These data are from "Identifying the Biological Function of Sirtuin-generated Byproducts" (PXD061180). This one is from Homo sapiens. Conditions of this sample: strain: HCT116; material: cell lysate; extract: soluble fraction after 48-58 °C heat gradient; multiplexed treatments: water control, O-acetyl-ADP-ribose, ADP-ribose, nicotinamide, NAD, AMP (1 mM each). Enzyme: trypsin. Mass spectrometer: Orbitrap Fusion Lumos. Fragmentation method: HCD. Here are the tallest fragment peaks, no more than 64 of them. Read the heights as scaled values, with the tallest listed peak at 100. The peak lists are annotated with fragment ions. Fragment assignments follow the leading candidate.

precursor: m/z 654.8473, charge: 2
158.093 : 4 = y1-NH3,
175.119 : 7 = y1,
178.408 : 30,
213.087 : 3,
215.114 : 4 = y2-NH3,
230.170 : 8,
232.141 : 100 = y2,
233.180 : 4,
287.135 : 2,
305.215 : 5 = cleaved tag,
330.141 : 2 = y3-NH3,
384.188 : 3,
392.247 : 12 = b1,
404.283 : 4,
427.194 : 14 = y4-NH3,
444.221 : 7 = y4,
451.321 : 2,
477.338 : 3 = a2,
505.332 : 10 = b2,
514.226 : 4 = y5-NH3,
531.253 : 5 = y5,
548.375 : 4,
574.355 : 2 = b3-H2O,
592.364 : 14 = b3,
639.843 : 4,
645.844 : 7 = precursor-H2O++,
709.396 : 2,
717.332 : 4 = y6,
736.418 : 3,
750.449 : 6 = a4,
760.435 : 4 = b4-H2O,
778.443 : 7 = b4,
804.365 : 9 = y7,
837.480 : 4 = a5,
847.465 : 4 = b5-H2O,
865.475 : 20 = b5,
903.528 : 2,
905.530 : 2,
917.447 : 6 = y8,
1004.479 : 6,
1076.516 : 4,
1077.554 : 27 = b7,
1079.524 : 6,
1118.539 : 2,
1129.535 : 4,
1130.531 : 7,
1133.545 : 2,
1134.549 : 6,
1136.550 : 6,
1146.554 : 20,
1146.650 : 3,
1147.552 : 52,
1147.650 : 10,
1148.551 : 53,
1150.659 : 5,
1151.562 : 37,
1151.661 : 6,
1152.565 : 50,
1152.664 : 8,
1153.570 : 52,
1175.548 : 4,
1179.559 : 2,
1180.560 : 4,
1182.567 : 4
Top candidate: [+304.2071]-SISWSPDGR
Est. probability: 99%
Molecular formula: C51[13C]7H90N14[15N]2O18
Precursor error: +0.5 ppm
From protein: Notchless protein homolog 1 (NLE1, Q9NVX2)
Species: Homo sapiens
Cleavage: one end was not made by the enzyme